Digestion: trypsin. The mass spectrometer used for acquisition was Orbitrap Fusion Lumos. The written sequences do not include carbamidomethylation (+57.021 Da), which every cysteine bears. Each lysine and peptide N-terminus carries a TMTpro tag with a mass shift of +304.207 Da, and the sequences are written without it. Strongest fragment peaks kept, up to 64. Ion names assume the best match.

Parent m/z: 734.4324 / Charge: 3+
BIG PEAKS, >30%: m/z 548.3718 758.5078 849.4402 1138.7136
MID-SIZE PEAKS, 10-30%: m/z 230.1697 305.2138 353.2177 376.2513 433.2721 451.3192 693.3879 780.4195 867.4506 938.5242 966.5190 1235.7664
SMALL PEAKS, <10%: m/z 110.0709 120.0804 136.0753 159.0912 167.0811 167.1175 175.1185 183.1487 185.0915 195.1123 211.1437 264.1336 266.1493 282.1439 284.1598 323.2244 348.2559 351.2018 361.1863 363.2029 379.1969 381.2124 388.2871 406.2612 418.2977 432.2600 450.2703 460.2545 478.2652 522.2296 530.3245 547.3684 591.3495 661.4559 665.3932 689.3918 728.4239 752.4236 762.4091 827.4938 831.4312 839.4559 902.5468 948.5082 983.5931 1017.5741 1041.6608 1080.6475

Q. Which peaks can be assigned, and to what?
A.
- imm Y, 136.08
- int. PS-H2O, 167.08
- int. PP-CO, 167.12
- int. PL-CO, 183.15
- int. PS, 185.09
- int. PP, 195.11
- int. PL, 211.14
- int. PPS-H2O, 264.13
- int. SVP-H2O, 266.15
- int. PPS, 282.14
- int. SVP, 284.16
- whole tag, 305.21
- a1, 348.26
- b1, 376.25
- int. PPPS, 379.20
- int. SVPP, 381.21
- b2, 433.27
- y1, 451.32
- int. PPPSV, 478.27
- b3, 530.32
- y2, 548.37
- int. PPSVPL, 591.35
- y3, 661.46
- a4, 665.39
- b4, 693.39
- p-H2O(3+), 728.42
- a5, 752.42
- y4, 758.51
- b5-H2O, 762.41
- b5, 780.42
- a6, 839.46
- b6-H2O, 849.44
- b6, 867.45
- a7, 938.52
- b7-H2O, 948.51
- b7, 966.52
- y7, 1041.66
- y8, 1138.71
- y9, 1235.77

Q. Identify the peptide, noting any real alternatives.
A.
#1 AGPYSSVPPPSVPLPK - secure